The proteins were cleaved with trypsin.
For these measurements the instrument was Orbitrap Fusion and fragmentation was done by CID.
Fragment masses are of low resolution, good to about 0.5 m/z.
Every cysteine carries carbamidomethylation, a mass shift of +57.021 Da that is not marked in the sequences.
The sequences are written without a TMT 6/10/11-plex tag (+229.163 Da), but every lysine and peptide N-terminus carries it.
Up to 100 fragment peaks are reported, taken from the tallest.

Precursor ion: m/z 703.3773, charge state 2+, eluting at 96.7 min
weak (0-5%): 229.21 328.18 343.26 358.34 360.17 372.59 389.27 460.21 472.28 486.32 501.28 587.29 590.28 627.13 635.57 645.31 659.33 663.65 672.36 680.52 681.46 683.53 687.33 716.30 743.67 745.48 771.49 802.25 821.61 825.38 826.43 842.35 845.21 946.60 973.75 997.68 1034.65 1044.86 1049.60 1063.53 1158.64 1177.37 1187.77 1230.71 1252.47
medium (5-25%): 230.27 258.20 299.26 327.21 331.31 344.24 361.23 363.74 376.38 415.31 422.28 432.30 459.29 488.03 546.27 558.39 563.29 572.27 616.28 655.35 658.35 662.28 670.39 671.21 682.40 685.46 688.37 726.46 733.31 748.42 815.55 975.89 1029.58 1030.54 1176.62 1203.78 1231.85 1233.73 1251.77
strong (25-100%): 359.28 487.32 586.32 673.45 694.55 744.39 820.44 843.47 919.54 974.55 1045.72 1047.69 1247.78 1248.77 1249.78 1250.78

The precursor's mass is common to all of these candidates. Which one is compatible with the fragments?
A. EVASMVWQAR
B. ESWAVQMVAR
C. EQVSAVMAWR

C, EQVSAVMAWR. Matches among the b and y ions: 5 for A, 4 for B and 19 for C.

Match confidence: 0.99
Labelled peaks: b(8) at 1045.72, b(6) at 843.47, y(9) at 1047.69, precursor-H2O^2+ at 694.55, y(7) at 820.44, b(7) at 974.55, b(2) at 487.32, b(5) at 744.39, y(8) at 919.54, b(1) at 359.28, b(3) at 586.32, b(4) at 673.45, y(2)-NH3 at 344.24, a(3) at 558.39, a(1) at 331.31, y(4) at 563.29, y(6) at 733.31, y(5) at 662.28, y(3)-NH3 at 415.31, y(4)-NH3 at 546.27, b(4)-H2O at 655.35, y(3) at 432.30, b(5)-H2O at 726.46, y(9)-NH3 at 1030.54, a(2) at 459.29, y(2) at 361.23, a(6) at 815.55, y(9)-H2O at 1029.58, y(7) M+1 at 821.61, y(2)-H2O at 343.26, b(3) M+1 at 587.29, b(5) M+1 at 745.48, a(7) at 946.60, b(1) M+1 at 360.17